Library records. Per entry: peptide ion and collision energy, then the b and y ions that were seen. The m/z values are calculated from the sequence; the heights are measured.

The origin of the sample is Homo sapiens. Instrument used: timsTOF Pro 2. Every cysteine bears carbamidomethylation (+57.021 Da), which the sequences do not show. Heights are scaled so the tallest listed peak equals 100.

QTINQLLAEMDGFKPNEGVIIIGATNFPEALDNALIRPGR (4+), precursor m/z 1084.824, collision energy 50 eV
(448.775; 84) (y8++)
(457.241; 28) (b4)
(585.299; 51) (b5)
(698.383; 62) (b6)
(711.397; 70) (y13++)
(711.462; 77) (y6)
(956.505; 97) (y18++)
(965.472; 57) (b17++)
(1011.547; 47) (b9)
(1013.047; 53) (y19++)
(1204.176; 100) (y23++)

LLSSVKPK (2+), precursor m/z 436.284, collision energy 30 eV
(372.261; 32) (y3)
(471.329; 45) (y4)
(558.361; 40) (y5)
(645.393; 100) (y6)
(758.477; 47) (y7)

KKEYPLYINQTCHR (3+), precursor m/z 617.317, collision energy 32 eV
(461.755; 54) (b7++)
(689.872; 47) (b11++)
(701.315; 24) (y5)
(815.358; 28) (y6)
(861.425; 100) (y13++)
(922.503; 17) (b7)
(928.442; 4) (y7)
(1035.587; 24) (b8)
(1091.505; 33) (y8)

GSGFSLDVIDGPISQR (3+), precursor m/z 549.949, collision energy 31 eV
(390.210; 4) (y3)
(550.291; 59) (y10++)
(657.368; 73) (y6)
(763.362; 100) (b8)
(772.395; 49) (y7)
(876.446; 36) (b9)
(885.479; 21) (y8)